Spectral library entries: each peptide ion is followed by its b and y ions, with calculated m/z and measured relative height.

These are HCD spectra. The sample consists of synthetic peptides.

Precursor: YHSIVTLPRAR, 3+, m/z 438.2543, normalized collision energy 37
175.119 0.18 [y1]
246.156 0.05 [y2]
250.159 0.11 [y4++]
301.130 0.62 [b2]
306.701 0.04 [y5++]
357.224 0.09 [y6++]
388.162 0.04 [b3]
406.759 0.31 [y7++]
463.301 0.25 [y8++]
499.310 0.25 [y4]
506.817 1.00 [y9++]
575.346 0.05 [y10++]
612.394 0.09 [y5]
713.442 0.25 [y6]
812.510 0.16 [y7]

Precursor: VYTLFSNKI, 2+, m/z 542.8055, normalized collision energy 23
132.102 0.05 [y1]
260.197 0.03 [y2]
263.139 0.44 [b2]
364.187 0.18 [b3]
374.240 0.03 [y3]
411.740 0.04 [y7++]
461.272 0.15 [y4]
477.258 0.08 [b8++]
493.271 0.05 [y8++]
608.340 0.39 [y5]
624.339 0.04 [b5]
721.424 0.23 [y6]
822.472 1.00 [y7]
953.509 0.05 [b8]
985.535 0.16 [y8]

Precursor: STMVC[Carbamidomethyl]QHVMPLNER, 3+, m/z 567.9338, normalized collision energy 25
175.119 0.02 [y1]
189.087 0.24 [b2]
314.674 0.04 [y5++]
320.127 0.04 [b3]
419.196 0.02 [b4]
498.258 0.05 [y8++]
628.341 0.26 [y5]
642.303 0.43 [y10++]
642.799 0.21 [b11++]
691.837 0.62 [y11++]
699.820 0.02 [b12++]
757.357 1.00 [y12++]
759.382 0.14 [y6]
807.881 0.05 [y13++]
858.450 0.07 [y7]
995.509 0.04 [y8]

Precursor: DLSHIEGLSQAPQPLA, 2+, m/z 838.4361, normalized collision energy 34
203.139 0.15 [y2]
229.118 0.02 [b2]
300.192 1.00 [y3]
428.250 0.02 [y4]
433.224 0.02 [b8++]
453.209 0.26 [b4]
476.740 0.02 [b9++]
525.303 0.13 [y5]
540.770 0.02 [b10++]
566.293 0.22 [b5]
576.288 0.03 [b11++]
596.340 0.04 [y6]
695.336 0.19 [b6]
724.381 0.02 [y14++]
737.370 0.02 [b14++]
752.357 0.19 [b7]
865.441 0.24 [b8]
952.473 0.08 [b9]
1080.532 0.11 [b10]
1151.569 0.28 [b11]
1248.622 0.01 [b12]
1376.680 0.06 [b13]

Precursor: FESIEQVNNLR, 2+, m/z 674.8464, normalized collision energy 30
175.119 0.10 [y1]
277.118 0.63 [b2]
288.203 0.07 [y2]
364.150 0.38 [b3]
402.246 0.08 [y3]
436.733 0.02 [y7++]
477.234 0.02 [b4]
493.275 0.01 [y8++]
516.289 0.39 [y4]
606.277 0.04 [b5]
615.357 0.36 [y5]
734.336 0.02 [b6]
743.416 0.58 [y6]
833.404 0.01 [b7]
872.458 1.00 [y7]
985.543 0.22 [y8]
1072.575 0.85 [y9]
1201.617 0.06 [y10]

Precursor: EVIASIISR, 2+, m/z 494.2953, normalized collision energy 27
175.119 0.03 [y1]
229.118 0.42 [b2]
262.151 0.12 [y2]
323.698 0.02 [y6++]
342.202 0.09 [b3]
375.235 0.29 [y3]
380.240 0.07 [y7++]
413.239 0.02 [b4]
488.319 0.23 [y4]
575.351 0.83 [y5]
646.388 1.00 [y6]
759.472 0.67 [y7]